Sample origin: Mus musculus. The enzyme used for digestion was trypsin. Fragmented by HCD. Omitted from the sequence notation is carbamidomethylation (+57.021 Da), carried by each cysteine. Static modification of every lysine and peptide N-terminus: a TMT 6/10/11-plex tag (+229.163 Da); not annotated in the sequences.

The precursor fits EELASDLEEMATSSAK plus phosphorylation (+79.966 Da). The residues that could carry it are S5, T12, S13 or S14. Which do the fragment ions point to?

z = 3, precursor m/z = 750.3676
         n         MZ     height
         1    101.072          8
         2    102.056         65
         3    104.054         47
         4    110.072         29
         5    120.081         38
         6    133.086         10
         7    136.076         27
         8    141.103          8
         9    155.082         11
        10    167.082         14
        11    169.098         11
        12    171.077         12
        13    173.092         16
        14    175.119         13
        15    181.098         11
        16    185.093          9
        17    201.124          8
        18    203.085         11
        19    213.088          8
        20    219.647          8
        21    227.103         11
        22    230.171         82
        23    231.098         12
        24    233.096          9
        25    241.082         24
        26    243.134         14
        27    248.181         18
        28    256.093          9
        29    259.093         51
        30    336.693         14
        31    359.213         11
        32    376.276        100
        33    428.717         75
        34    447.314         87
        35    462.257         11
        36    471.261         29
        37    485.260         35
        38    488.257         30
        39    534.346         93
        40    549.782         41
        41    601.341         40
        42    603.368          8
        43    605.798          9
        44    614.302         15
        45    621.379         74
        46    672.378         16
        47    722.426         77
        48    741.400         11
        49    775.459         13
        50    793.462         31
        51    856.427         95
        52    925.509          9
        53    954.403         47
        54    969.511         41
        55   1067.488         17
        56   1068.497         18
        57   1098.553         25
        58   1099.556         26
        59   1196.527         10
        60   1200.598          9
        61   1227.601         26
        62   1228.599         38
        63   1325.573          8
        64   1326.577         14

The ions y5 at 722.426, y6 at 793.462 and b6 at 954.403 fit S5 and not T12. S5, not S13, is consistent with y4 at 621.379, y5 at 722.426 and b6 at 954.403. A fit to y3 at 534.346, y4 at 621.379 and y5 at 722.426 is obtained with S5 and not with S14. With the modification at S5, the peptide reads EELAS(ph)DLEEMATSSAK.

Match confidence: very high, 99%
Explained peaks: 102.06 [immonium E], 104.05 [immonium M], 155.08 [AT-H2O internal], 173.09 [AT internal], 203.09 [MA internal], 230.17 [intact tag], 231.10 [EE-CO internal], 241.08 [EE-H2O internal], 243.13 [EL internal], 259.09 [EE internal], 359.21 [b1], 376.28 [y1], 447.31 [y2], 488.26 [b2], 534.35 [y3], 601.34 [b3], 603.37 [y4-H2O], 621.38 [y4], 672.38 [b4], 722.43 [y5], 741.40 [b5-H3PO4], 775.46 [y6-H2O], 793.46 [y6], 856.43 [b6-H3PO4], 954.40 [b6], 969.51 [b7-H3PO4], 1067.49 [b7], 1068.50 [b7 M+1], 1098.55 [b8-H3PO4], 1099.56 [b8-H3PO4 M+1], 1196.53 [b8], 1227.60 [b9-H3PO4], 1228.60 [b9-H3PO4 M+1], 1325.57 [b9]